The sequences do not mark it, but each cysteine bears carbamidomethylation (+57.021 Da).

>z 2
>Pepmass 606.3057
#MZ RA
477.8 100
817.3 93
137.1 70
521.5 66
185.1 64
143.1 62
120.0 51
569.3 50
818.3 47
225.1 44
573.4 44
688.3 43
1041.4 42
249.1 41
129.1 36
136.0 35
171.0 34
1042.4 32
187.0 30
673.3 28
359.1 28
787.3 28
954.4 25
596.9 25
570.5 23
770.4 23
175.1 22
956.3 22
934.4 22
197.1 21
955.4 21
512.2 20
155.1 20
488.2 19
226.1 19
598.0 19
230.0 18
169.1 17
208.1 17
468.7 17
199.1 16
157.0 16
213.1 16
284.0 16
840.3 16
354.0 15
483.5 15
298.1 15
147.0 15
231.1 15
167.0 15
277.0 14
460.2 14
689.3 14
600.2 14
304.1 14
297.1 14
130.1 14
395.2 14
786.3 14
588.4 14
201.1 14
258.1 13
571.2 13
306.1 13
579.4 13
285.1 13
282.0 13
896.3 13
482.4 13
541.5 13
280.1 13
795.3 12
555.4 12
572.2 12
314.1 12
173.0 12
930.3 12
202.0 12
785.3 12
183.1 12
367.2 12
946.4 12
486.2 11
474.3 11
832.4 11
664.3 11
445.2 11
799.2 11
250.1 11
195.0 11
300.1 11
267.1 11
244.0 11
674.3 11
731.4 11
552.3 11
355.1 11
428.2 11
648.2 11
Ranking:
1) AVSHEDQFLR(+10), 0.99
Modifications: a heavy SILAC label on R10 | Theoretical neutral mass: 1210.5970 Da | Precursor error: -0.1 ppm | Explained intensity: 37% | Protein's organism: Homo sapiens | Precursor neutral mass: 1210.597 Da
Fragment annotation:
  120.0 immonium F
  143.1 a2
  167.0 y1-H2O
  171.0 b2
  185.1 y1
  230.0 a3
  258.1 b3
  280.1 y2-H2O
  298.1 y2
  395.2 b4
  428.2 y3-NH3
  445.2 y3
  477.8 y7^2+
  521.5 y8^2+
  573.4 y4
  688.3 y5
  689.3 y5 iso1
  817.3 y6
  818.3 y6 iso1
  954.4 y7
  1041.4 y8
  1042.4 y8 iso1

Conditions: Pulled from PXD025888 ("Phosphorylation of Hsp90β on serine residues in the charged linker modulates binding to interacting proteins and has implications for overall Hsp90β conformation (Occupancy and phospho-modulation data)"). The analysed material came from Homo sapiens. Data acquired on Orbitrap Fusion. Fragments were measured at unit resolution, so match them within 0.5 m/z.